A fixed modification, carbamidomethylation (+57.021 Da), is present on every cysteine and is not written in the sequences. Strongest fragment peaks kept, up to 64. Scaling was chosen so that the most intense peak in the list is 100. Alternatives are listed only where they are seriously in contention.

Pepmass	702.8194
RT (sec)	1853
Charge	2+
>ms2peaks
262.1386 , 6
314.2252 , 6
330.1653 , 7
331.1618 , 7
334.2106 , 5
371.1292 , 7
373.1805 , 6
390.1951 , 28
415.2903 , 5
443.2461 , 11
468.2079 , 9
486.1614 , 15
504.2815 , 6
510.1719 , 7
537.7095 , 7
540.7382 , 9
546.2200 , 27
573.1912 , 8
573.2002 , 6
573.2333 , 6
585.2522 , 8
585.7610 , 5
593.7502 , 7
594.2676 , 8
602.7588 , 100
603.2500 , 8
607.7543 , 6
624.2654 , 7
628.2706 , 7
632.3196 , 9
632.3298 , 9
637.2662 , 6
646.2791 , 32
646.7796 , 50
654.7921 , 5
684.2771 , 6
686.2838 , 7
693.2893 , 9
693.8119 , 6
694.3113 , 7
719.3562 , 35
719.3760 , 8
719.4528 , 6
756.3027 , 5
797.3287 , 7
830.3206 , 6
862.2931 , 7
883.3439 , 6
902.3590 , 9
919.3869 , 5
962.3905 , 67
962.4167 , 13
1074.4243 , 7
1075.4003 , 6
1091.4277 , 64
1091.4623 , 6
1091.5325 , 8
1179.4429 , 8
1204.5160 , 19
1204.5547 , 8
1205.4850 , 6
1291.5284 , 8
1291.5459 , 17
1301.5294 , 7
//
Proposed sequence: ISLEY[Phospho]SELQDK
Certainty: 0.99
Modified residues: phosphorylation on Y5 | Precursor error: +1.5 ppm | Explained intensity: 65% | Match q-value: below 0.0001 | Protein's organism: Homo sapiens | Order taken from the database: D10-K11
Annotated peaks: 262.1386 (y2), 330.1653 (internal SLE), 390.1951 (y3), 443.2461 (b4), 486.1614 (internal LEY[Phospho]), 537.7095 (y8-NH3²⁺), 546.2200 (y8²⁺), 573.2002 (internal SLEY[Phospho]), 593.7502 (y9-H2O²⁺), 602.7588 (y9²⁺), 632.3298 (y5), 637.2662 (y10-H2O²⁺), 646.2791 (y10²⁺), 646.7796 (y10²⁺ isotope), 686.2838 (b5), 693.8119 (precursor-H2O²⁺), 694.3113 (precursor-NH3²⁺), 719.3562 (y6), 902.3590 (b7), 962.3905 (y7), 1091.4277 (y8), 1204.5160 (y9), 1291.5459 (y10)

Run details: The sample originates from Homo sapiens. HEK293T cells expressing GFP-fused SRC kinase domain variants were compared with GFP-only control cells. Phosphopeptides were enriched and analysed by phosphoproteomics to study the effects of the variants. Conditions of this sample: strain: HEK293T; material: cell lysate; extract: TiO2 phosphopeptide enrichment. Enzyme used for proteolysis: trypsin.